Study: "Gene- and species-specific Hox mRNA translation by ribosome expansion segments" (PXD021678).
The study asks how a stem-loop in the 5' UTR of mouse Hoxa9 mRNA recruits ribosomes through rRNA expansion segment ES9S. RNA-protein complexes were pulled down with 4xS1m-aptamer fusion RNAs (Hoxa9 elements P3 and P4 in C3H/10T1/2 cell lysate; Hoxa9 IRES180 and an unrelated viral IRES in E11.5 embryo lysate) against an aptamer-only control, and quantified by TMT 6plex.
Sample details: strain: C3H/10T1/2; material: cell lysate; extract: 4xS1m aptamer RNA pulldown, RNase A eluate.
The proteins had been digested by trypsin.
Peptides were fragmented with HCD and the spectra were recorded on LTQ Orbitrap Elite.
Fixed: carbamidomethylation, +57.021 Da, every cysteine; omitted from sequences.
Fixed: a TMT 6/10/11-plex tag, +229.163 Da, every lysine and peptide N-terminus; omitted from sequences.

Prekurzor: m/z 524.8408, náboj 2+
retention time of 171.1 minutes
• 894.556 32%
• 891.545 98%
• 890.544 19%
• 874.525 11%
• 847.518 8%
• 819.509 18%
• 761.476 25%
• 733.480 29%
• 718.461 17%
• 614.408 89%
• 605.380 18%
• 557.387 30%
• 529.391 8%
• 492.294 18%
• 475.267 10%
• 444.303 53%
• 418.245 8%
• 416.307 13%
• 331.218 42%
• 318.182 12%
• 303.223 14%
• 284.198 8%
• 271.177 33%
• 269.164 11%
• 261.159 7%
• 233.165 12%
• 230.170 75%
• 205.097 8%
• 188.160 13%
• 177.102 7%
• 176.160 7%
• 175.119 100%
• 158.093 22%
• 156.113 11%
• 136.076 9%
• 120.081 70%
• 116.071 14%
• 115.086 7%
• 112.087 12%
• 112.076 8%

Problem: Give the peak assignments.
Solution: 175.12 (y1 +R) | 492.29 (y4 +GFL) | 605.38 (y5 +I) | 718.46 (y6 +L) | 331.22 (b1 +T) | 444.30 (b2 +L) | 557.39 (b3 +I) | 614.41 (b4 +G) | 761.48 (b5 +F) | 158.09 (y1-17) | 271.18 (y2-17) | 418.25 (y3-17) | 475.27 (y4-17) | 303.22 (a1) | 416.31 (a2) | 529.39 (a3) | 733.48 (a5) | 177.10 (internal-GF-28) | 205.10 (internal-GF) | 233.17 (internal-FL-28) | 261.16 (internal-FL) | 284.20 (internal-LIG) | 318.18 (internal-IGF) | 112.09 (immonium R-17) | 120.08 (immonium F) | 230.17 (tag ion)

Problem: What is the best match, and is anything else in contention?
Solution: TLIGFLR (confident, 99%)